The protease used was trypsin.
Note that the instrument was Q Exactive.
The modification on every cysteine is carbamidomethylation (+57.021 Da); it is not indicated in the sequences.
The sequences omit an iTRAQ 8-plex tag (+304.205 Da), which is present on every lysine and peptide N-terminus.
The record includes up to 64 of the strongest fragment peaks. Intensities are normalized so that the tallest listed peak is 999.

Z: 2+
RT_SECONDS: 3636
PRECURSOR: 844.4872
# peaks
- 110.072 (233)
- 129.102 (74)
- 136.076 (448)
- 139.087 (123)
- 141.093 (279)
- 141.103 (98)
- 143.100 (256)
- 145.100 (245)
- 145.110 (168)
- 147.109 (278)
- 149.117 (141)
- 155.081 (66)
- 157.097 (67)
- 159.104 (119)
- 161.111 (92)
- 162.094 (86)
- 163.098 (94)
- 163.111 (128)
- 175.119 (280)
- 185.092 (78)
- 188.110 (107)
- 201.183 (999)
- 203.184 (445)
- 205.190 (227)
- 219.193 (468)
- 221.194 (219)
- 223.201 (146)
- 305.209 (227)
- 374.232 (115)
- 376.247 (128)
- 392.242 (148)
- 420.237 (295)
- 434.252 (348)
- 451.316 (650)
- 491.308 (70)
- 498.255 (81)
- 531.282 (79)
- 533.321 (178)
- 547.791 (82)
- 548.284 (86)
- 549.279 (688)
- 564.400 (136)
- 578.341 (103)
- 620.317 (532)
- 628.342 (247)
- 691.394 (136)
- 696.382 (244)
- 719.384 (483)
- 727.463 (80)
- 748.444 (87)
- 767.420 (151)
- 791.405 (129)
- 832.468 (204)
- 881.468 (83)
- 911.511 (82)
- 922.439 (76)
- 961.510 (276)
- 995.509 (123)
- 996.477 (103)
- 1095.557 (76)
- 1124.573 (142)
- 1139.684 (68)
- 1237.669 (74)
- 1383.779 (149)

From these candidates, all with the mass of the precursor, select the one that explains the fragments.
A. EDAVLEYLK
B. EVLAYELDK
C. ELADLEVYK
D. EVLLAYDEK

Selected: A, EDAVLEYLK. Per candidate, the matched b and y ions number 11 for A, 5 for B, 3 for C and 5 for D.

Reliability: 99%
Fragment assignments:
ion	m/z
imm Y	136.076
whole tag	305.209
b1	434.252
y1	451.316
b2	549.279
y2	564.400
b3	620.317
a4	691.394
b4	719.384
y3	727.463
b5	832.468
b6	961.510
b7	1124.573
y7	1139.684